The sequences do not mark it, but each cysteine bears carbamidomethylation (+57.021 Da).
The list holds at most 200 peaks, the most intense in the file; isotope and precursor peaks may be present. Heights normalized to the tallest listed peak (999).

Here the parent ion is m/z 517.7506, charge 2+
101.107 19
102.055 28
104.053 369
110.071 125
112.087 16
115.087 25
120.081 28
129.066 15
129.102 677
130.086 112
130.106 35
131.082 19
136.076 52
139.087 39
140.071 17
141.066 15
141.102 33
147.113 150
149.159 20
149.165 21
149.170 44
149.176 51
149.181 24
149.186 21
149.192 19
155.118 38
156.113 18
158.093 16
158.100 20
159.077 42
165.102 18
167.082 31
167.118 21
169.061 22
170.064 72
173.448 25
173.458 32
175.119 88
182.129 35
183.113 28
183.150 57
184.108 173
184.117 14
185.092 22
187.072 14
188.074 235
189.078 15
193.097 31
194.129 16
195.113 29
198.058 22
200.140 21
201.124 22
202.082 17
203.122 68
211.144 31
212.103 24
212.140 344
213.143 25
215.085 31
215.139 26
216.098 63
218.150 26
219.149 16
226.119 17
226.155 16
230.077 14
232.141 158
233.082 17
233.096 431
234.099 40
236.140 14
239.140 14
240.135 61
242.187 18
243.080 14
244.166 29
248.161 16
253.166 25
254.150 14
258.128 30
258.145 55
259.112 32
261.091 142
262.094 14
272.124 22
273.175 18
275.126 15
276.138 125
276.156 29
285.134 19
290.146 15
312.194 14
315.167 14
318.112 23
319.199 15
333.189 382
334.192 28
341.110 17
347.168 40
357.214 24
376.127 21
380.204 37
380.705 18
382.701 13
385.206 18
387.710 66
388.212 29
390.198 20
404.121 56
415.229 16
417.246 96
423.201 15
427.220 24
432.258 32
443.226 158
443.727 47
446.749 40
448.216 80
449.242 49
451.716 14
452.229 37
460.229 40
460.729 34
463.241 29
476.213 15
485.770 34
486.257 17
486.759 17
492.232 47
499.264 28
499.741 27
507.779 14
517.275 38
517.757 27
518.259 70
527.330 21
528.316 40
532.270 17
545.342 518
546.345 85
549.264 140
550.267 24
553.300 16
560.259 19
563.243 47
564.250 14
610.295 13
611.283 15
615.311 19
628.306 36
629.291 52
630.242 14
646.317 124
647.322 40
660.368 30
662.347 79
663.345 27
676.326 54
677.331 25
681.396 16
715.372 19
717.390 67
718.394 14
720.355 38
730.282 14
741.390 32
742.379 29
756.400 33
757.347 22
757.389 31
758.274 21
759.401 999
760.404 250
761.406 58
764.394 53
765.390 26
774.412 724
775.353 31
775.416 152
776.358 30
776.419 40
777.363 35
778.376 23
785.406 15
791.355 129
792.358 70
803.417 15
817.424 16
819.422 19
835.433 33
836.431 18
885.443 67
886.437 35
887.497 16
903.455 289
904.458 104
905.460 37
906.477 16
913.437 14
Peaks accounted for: 147.11: y1 +K | 276.16: y2 +E | 432.26: y3 +R | 545.34: y4 +L | 273.18: y4²⁺ | 660.37: y5 +D | 717.39: y6 +G | 774.41: y7 +G | 387.71: y7²⁺ | 903.46: y8 +E | 452.23: y8²⁺ | 261.09: b2 +ME | 318.11: b3 +G | 129.10: y1-H2O | 130.09: y1-NH3 | 258.15: y2-H2O | 415.23: y3-NH3 | 527.33: y4-H2O | 528.32: y4-NH3 | 756.40: y7-H2O | 757.39: y7-NH3 | 885.44: y8-H2O | 443.23: y8-H2O²⁺ | 243.08: b2-H2O | 233.10: a2 | 230.08: int. GGD | 101.11: immonium K | 102.06: immonium E | 104.05: immonium M | 112.09: immonium R-NH3 | 130.11: y1-H2O iso1 | 234.10: a2 iso1 | 262.09: b2 iso1 | 388.21: y7²⁺ iso1 | 443.73: y8-H2O²⁺ iso1 | 546.35: y4 iso1 | 718.39: y6 iso1 | 775.42: y7 iso1 | 776.42: y7 iso2 | 904.46: y8 iso1 | 905.46: y8 iso2
Best candidate: MEGGDLREK 99%
Mods: none
Monoisotopic mass: 1033.4862 Da
Matched intensity: 39%
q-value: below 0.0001
Protein's organism: Fusobacterium nucleatum

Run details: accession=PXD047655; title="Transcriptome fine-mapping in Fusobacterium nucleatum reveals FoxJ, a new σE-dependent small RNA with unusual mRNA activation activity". Sample species: Fusobacterium nucleatum subsp. nucleatum ATCC 23726. Experimental condition: strain: ATCC 23726; material: cells; genome: NZ_CP028109.1. The proteins underwent trypsin digestion. Tandem mass spectra were obtained on Orbitrap Fusion by means of HCD fragmentation.